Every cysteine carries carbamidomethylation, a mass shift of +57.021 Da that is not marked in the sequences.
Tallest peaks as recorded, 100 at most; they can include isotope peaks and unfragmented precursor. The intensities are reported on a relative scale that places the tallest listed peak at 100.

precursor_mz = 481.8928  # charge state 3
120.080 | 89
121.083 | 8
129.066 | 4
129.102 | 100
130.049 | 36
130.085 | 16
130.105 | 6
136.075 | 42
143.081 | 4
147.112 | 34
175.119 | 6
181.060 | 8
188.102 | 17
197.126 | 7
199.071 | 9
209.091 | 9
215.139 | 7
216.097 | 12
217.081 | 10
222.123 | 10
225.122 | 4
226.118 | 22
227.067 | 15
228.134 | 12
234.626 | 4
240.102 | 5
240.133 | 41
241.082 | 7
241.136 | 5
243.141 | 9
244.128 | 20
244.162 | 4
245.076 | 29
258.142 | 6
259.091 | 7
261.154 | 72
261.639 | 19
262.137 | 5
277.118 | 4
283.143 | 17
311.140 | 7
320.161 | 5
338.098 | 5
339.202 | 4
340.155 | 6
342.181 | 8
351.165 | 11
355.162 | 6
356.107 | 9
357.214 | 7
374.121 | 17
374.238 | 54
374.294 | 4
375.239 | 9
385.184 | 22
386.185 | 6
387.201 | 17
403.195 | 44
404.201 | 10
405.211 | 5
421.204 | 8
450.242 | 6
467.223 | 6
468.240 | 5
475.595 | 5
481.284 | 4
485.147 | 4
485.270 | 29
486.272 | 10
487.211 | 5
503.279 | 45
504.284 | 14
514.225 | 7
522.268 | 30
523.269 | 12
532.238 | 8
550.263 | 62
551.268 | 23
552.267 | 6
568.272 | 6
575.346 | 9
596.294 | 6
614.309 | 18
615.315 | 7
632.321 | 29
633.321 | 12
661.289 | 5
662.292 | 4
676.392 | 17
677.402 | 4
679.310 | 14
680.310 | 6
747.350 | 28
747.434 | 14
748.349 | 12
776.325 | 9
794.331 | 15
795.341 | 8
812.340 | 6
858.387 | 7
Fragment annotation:
147.112,y1 +K
261.154,y2 +N
374.238,y3 +L
503.279,y4 +E
632.321,y5 +E
747.350,y6 +D
258.142,b2 +EK
421.204,b3 +Y
568.272,b4 +F
812.340,b6 +ED
129.102,y1-H2O
130.085,y1-NH3
244.128,y2-NH3
357.214,y3-NH3
485.270,y4-H2O
243.141,y4-H2O++
614.309,y5-H2O
858.387,y7-H2O
240.133,b2-H2O
403.195,b3-H2O
550.263,b4-H2O
679.310,b5-H2O
340.155,b5-H2O++
794.331,b6-H2O
217.081,int ED-CO
227.067,int ED-H2O
228.134,int LN
241.082,int EE-H2O
245.076,int ED
259.091,int EE
277.118,int FE
283.143,int YF-CO
311.140,int YF
120.080,F immonium
136.075,Y immonium
121.083,F immonium M+1
130.105,y1-H2O M+1
241.136,b2-H2O M+1
375.239,y3 M+1
404.201,b3-H2O M+1
486.272,y4-H2O M+1
504.284,y4 M+1
551.268,b4-H2O M+1
552.267,b4-H2O M+2
615.315,y5-H2O M+1
633.321,y5 M+1
680.310,b5-H2O M+1
748.349,y6 M+1
795.341,b6-H2O M+1
Possible sequences:
1. EKYFEDEELNK, 99%
Modifications: none; Mass error: +0.0 ppm; Share of listed intensity explained: 69%; Stretches of unproven order: E1-K2

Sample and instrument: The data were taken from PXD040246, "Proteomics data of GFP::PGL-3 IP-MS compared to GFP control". The sample material stems from Caenorhabditis elegans. Recorded for this sample: material: embryos; treatment: heat stress (26 °C); extract: GFP-Trap immunoprecipitation. The sample was digested using trypsin. How were the spectra acquired? On Orbitrap Exploris 480, using HCD.